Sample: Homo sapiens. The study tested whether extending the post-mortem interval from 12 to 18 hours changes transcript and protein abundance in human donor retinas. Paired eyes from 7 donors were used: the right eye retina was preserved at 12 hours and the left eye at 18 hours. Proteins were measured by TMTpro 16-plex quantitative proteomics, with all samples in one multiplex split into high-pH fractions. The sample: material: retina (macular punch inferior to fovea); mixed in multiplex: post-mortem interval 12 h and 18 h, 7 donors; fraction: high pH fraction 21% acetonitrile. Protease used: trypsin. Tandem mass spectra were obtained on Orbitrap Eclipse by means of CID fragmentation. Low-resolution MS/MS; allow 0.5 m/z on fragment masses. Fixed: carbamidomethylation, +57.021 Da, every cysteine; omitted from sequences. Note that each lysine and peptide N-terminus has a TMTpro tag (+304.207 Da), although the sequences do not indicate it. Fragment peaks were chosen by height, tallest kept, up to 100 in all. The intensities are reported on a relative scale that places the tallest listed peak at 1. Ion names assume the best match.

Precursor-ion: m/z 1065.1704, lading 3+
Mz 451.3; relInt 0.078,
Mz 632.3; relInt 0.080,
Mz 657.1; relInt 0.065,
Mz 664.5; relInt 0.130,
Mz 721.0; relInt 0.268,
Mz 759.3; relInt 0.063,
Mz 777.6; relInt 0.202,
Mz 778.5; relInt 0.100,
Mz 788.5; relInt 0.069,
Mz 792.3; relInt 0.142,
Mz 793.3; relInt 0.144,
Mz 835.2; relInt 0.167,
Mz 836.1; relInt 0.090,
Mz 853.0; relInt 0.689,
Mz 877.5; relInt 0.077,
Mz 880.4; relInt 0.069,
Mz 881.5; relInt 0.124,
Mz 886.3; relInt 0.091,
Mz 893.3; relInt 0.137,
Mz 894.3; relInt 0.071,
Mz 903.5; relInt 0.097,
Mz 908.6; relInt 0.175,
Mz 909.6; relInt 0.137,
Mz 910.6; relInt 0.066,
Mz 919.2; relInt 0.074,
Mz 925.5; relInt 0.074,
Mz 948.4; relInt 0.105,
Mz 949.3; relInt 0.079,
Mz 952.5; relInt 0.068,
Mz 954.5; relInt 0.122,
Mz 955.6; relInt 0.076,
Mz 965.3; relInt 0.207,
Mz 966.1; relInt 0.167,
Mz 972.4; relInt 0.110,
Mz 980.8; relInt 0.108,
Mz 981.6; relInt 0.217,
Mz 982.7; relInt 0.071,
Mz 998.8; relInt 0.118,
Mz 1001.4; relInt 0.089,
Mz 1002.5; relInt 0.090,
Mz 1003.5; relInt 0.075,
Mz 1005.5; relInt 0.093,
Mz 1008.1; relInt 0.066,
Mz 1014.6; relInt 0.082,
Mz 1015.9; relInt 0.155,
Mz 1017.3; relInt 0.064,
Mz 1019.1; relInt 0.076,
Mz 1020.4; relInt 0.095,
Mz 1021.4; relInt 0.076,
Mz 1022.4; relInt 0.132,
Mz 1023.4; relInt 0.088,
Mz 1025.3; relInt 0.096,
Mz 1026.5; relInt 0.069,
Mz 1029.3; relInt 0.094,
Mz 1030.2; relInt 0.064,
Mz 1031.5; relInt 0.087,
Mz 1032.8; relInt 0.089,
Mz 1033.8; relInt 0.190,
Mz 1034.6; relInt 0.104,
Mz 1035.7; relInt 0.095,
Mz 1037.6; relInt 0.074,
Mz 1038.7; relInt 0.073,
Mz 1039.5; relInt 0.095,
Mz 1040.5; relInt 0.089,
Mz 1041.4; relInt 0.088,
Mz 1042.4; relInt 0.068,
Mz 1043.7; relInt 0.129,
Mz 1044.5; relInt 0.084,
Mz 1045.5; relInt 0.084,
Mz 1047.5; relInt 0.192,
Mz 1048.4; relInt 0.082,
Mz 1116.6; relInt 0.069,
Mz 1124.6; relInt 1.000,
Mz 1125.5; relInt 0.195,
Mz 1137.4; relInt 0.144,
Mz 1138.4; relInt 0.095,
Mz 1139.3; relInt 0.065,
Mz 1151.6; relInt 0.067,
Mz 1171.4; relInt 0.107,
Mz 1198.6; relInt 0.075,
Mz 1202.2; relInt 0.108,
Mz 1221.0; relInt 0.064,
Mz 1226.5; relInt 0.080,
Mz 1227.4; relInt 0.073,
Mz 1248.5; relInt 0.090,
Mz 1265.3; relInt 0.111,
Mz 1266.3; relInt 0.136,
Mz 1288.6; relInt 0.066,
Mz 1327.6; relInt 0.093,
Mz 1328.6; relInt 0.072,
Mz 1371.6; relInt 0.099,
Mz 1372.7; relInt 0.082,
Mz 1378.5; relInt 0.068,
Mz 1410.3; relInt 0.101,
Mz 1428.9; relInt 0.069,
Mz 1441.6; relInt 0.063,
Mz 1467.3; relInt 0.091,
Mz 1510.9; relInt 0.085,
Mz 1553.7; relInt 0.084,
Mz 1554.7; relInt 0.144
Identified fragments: y5 at 632.3; y6 +C at 792.3; y7 +T at 893.3; y8 +E at 1022.4; y9 +D at 1137.4; y10 +Q at 1265.3; y11 +L at 1378.5; y14^2 +LDF at 877.5; b6 at 954.5; b8 +DE at 1198.6; b9 +E at 1327.6; b11 +LL at 1553.7; b12^2 +D at 835.2; b13^2 +F at 908.6; b14^2 +L at 965.3; b15^2 +Q at 1029.3; y10-NH3 at 1248.5; y7 iso1 at 894.3; b6 iso1 at 955.6; y8 iso1 at 1023.4; y9 iso1 at 1138.4; b9 iso1 at 1328.6
Best candidate: VSSNYVDEELLDFLQDETCQQNSR [90%]
Modified residues: only the fixed ones
Formula: C128[13C]7H210N34[15N]2O51S
Cleavages seen: 13 of 23
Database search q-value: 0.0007
Source protein: Uncharacterized protein KIAA0232 (KIAA0232, Q92628)
Protein positions: 749-772
Protein's organism: Homo sapiens
Observed mass: 3192.489 Da